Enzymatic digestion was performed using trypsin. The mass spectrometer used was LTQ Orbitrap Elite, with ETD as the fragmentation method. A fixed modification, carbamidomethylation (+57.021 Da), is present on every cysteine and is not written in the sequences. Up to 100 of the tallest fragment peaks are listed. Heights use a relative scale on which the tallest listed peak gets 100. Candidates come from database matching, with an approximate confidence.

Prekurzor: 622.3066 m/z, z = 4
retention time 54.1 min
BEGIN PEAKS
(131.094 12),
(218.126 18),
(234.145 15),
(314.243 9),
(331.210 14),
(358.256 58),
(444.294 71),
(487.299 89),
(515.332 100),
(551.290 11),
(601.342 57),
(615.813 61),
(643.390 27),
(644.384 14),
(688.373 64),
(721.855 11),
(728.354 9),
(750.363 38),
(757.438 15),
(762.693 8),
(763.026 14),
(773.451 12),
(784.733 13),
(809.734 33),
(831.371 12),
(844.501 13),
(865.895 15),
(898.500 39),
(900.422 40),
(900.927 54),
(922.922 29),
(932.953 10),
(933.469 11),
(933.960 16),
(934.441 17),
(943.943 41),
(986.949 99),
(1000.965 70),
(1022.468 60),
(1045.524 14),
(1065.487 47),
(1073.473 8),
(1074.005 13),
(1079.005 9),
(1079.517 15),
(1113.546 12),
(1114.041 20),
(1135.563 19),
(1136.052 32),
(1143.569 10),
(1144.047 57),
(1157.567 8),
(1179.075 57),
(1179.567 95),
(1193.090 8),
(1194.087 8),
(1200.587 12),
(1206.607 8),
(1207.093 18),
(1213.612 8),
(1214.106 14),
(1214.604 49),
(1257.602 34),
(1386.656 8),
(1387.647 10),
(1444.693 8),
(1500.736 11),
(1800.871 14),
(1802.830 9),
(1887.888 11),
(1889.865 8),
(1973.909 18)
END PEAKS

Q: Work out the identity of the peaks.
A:
y2 +SK: 234.15
y7: 773.45
z1 +K: 131.09
z2 +S: 218.13
z3 +I: 331.21
z4 +L: 444.29
z5 +A: 515.33
z6 +Q: 643.39
z7 +N: 757.44
z10 +GCA: 1045.52
z12 +DP: 1257.60
z13 +E: 1386.66
z17^2: 900.42
z18^2 +S: 943.94
z19^2 +N: 1000.97
z20^2 +E: 1065.49
z21^3 +R: 762.69
c3 +AIR: 358.26
c4 +E: 487.30
c5 +N: 601.34
c6 +S: 688.37
c10^2: 551.29
c11^2 +E: 615.81
c13^2 +DP: 721.86
c14^2 +G: 750.36
c16^2 +CA: 865.90
c17^2 +N: 922.92
c18^2 +Q: 986.95
c19^2 +A: 1022.47
c20^2 +L: 1079.01
c22^2 +IS: 1179.08
z13+H: 1387.65
z18+H: 1887.89
z21^3+i: 763.03
z17^2+i: 900.93
c22^2+i: 1179.57

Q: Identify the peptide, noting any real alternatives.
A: AIRENSRAEGEDPGCANQALISK (99%)

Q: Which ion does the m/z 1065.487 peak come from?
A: The peak at m/z 1065.487 is assigned to z20^2, which represents the last 20 residues (ENSRAEGEDPGCANQALISK), charge 2+.